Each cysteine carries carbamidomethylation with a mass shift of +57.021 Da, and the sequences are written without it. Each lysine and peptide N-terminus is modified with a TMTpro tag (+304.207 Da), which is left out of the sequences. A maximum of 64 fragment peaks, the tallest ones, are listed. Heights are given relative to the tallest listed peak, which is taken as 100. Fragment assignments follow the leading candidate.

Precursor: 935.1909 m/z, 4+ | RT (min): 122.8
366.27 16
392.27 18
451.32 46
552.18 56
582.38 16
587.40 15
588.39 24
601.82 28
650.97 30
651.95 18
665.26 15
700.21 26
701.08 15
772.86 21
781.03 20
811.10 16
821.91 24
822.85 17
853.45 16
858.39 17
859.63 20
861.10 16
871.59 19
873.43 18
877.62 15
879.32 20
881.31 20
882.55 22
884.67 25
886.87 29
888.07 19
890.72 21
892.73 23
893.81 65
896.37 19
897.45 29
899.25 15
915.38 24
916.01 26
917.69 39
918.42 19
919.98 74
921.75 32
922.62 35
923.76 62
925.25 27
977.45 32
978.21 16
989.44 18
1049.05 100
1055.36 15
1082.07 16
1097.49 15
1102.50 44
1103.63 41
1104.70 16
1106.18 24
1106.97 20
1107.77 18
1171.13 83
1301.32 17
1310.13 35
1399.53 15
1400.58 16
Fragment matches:
y1 +K	451.32
y2 +M	582.38
y4 +FE	858.39
y6 +PF	1102.50
y7 2+ +A	587.40
y17 2+	1106.18
b1 +S	392.27
b3 +PV	588.39
b10	1399.53
b15 2+	977.45
b10 iso1	1400.58
Best match: SPVDES(+79.97)GDEVQDPDVPVENATAPFFEMK
Confidence: 55%
Close rivals: S(+79.97)PVDESGDEVQDPDVPVENATAPFFEMK, 35%
Precursor neutral mass: 3736.734 Da

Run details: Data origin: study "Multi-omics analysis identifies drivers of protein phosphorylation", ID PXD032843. The sample comes from Mus musculus. Conditions of this sample: strain: Collaborative Cross strains (mixed in multiplex); material: kidney; treatment: fasted 6 hours; extract: Fe-NTA phosphopeptide enrichment; multiplexed samples: male and female mice of 58 Collaborative Cross strains plus pooled reference. Digestion enzyme: trypsin. The spectra were recorded with CID fragmentation. Expect fragment mass errors of up to 0.5 m/z.